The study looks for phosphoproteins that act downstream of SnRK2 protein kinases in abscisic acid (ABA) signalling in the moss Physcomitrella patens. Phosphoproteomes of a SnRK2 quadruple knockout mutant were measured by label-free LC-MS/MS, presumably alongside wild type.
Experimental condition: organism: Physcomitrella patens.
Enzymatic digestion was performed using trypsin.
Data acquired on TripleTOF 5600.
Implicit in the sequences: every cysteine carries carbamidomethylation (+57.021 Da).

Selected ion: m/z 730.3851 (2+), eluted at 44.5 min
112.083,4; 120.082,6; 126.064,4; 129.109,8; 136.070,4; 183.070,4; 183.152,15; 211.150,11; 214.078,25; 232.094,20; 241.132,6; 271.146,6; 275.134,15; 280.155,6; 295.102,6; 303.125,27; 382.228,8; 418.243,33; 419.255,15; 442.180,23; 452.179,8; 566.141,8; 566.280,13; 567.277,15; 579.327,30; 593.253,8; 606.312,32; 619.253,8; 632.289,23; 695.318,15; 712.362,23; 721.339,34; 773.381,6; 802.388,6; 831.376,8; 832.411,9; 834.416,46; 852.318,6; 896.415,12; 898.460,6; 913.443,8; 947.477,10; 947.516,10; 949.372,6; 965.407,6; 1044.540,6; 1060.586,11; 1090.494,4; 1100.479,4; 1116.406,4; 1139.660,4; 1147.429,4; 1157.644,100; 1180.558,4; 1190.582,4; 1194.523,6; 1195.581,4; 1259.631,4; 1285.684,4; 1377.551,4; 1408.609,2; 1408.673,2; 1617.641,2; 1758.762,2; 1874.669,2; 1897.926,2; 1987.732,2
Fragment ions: y6 (606.312); y7 +D (721.339); y8 +L (834.416); y9 +I (947.516); y10 +L (1060.586); y11 +P (1157.644); y11(2+) (579.327); y13 +GA (1285.684); b3 +SSG (232.094); b4 +A (303.125); a4 (275.134)
Best match: SSGAPLILDGDSSLK
ID confidence: firm
Mods: none
Elemental formula: C62H106N16O24
Monoisotopic mass: 1458.7566 Da
Error: -0.6 ppm
Bond coverage: 8 of 14
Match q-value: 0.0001